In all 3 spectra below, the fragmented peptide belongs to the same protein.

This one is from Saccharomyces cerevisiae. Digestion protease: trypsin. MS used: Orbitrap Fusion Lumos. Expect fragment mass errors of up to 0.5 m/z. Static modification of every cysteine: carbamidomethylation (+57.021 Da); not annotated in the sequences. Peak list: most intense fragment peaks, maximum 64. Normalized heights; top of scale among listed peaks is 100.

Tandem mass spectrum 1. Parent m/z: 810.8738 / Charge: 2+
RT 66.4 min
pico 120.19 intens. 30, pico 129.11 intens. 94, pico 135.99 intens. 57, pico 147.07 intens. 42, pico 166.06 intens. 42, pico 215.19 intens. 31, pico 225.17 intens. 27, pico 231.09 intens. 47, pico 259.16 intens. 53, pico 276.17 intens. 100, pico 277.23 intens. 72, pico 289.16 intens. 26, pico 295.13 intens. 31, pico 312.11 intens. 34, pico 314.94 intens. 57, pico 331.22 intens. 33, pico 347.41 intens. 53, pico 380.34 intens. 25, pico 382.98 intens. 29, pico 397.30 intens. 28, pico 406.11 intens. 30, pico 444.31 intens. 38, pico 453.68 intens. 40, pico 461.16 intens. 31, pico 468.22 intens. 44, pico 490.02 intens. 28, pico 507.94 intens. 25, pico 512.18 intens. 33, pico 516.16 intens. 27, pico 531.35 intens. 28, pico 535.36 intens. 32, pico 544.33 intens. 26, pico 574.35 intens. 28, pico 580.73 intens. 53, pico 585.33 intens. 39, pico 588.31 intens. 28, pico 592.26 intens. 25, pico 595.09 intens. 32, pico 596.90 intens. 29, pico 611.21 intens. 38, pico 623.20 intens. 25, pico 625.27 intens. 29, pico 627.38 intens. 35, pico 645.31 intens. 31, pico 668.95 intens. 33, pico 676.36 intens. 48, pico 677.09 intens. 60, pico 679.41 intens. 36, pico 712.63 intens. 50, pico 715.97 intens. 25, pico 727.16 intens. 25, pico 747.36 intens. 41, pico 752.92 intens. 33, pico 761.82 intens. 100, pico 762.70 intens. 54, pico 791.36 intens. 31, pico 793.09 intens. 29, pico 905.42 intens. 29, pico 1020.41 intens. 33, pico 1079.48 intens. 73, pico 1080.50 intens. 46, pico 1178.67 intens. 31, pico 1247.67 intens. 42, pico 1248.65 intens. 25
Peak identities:
* 147.07 = y1 +K
* 461.16 = y4 +NSL
* 676.36 = y6 +SQ
* 791.36 = y7 +D
* 905.42 = y8 +N
* 1079.48 = y10 +SS
* 1178.67 = y11 +V
* 276.17 = b2 +KF
* 129.11 = y1-H2O
* 1247.67 = y12-H3PO4
* 259.16 = b2-NH3
* 444.31 = b4-H3PO4
* 611.21 = b5-H2O
* 531.35 = b5-H3PO4 or y10-H2O^2+
* 761.82 = precursor-H3PO4^2+
* 120.19 = imm. F
* 1080.50 = y10 M+1
* 1248.65 = y12-H3PO4 M+1
Matches:
1) KFS(+79.97)VSSNDSQNSLK (confidence 0.95)

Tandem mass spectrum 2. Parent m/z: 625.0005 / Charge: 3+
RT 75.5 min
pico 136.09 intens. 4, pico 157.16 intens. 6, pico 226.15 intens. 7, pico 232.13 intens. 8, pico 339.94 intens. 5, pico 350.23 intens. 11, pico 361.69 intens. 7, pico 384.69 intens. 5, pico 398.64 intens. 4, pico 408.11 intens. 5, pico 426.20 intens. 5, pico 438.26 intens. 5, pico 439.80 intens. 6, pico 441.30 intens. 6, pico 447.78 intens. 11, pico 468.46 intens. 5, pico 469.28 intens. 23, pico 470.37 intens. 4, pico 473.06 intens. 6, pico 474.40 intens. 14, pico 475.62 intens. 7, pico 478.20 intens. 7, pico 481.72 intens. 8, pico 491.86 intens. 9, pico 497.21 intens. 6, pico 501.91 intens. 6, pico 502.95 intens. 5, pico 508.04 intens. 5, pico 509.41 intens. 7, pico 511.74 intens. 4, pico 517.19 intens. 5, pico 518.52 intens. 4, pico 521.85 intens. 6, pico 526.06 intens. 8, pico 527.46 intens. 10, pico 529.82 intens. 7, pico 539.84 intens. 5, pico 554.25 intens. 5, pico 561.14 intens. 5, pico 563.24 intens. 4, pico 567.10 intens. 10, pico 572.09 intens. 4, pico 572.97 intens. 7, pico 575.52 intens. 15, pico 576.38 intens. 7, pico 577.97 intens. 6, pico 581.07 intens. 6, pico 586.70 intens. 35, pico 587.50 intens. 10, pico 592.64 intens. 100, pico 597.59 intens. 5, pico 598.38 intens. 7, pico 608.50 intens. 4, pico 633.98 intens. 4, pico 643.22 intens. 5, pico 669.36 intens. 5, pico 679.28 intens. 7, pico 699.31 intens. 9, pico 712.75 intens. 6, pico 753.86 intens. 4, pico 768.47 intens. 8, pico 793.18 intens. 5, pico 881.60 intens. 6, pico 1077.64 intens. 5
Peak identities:
* 232.13 = y2 +GR
* 474.40 = y4 +LE
* 699.31 = y6 +PK
* 350.23 = y6^2+
* 469.28 = b4
* 679.28 = b6 +PL
* 447.78 = b8^2+ +NT
* 768.47 = y7-H3PO4
* 384.69 = y7-H3PO4^2+
* 881.60 = y8-H3PO4
* 491.86 = y9-H3PO4^2+
* 481.72 = y8-NH3^2+ or y8-H2O^2+
* 567.10 = b15^3+ or y15-H2O^3+
* 592.64 = precursor-H3PO4^3+
* 470.37 = b4 M+1
Matches:
1) RPSQPLNTLS(+79.97)PKLEGR (confidence 0.99)

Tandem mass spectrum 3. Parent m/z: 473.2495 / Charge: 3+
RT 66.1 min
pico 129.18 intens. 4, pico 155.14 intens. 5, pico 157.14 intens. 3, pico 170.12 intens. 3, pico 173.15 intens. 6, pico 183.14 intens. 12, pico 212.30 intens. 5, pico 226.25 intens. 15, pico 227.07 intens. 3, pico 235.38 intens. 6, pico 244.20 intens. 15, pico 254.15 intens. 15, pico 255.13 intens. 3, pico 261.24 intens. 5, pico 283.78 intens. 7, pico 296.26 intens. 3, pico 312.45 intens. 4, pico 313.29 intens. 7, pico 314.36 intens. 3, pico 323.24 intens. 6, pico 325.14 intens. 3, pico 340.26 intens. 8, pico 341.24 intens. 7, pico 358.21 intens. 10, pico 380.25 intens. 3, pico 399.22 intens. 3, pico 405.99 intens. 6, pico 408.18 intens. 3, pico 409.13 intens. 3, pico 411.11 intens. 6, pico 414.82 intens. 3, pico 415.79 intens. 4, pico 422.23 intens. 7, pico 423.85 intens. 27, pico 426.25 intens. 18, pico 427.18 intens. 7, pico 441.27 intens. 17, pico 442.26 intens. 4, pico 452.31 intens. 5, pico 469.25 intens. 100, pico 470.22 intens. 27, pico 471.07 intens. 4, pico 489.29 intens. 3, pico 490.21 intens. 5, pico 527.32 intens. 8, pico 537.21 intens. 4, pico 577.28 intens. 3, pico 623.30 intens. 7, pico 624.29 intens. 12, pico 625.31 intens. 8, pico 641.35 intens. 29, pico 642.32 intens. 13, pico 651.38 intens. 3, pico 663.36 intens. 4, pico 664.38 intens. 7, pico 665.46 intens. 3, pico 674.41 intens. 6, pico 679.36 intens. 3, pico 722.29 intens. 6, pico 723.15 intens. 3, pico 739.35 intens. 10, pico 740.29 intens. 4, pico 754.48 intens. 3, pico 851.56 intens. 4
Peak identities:
* 244.20 = y2 +PK
* 411.11 = y3 +S(+79.97)
* 625.31 = y5 +TL
* 739.35 = y6 +N
* 254.15 = b2 +RP
* 469.25 = b4 +SQ
* 679.36 = b6 +PL
* 340.26 = b6^2+
* 157.14 = y3-H3PO4^2+
* 527.32 = y5-H3PO4
* 641.35 = y6-H3PO4
* 754.48 = y7-H3PO4
* 851.56 = y8-H3PO4
* 426.25 = y4-H3PO4 or y8-H3PO4^2+
* 470.22 = b4 M+1
* 642.32 = y6-H3PO4 M+1
* 740.29 = y6 M+1
Matches:
1) RPSQPLNTLS(+79.97)PK (confidence 0.95)

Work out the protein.
Nucleus-vacuole junction protein 2 (NVJ2, Q06833).

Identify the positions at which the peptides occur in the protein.
RPSQPLNTLSPK (667-678), RPSQPLNTLSPKLEGR (667-682), KFSVSSNDSQNSLK (712-725).

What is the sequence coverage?
Coverage: 30 of 770 residues, 4%.